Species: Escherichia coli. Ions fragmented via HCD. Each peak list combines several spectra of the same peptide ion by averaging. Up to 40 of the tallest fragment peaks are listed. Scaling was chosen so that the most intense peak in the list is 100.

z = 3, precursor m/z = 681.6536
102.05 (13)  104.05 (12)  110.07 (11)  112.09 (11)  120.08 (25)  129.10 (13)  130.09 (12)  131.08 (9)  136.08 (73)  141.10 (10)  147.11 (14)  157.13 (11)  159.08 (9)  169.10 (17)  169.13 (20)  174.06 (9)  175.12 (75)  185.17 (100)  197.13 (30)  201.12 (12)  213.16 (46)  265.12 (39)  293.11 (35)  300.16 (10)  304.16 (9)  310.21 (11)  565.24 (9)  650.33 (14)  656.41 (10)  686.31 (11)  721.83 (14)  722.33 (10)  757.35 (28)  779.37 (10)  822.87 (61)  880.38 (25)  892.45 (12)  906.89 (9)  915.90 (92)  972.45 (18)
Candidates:
* VLADMAAAEQELEQAFER with a sodium ion in place of a proton (+21.982 Da); the site is not settled	near certain
Protein's organism: Escherichia coli
Explained peaks: [(102.05, "E immonium"), (104.05, "M immonium"), (112.09, "R-NH3 immonium"), (120.08, "F immonium"), (175.12, "y1+"), (185.17, "a2+"), (213.16, "b2+"), (300.16, "int(LAD)"), (304.16, "y2+"), (650.33, "y5+"), (686.31, "y11++"), (721.83, "y12++"), (722.33, "y12++ iso1"), (757.35, "y13++"), (779.37, "y6+"), (822.87, "y14++"), (880.38, "y15++"), (892.45, "y7+"), (906.89, "y16-H2O++"), (915.90, "y16++"), (972.45, "y17++")]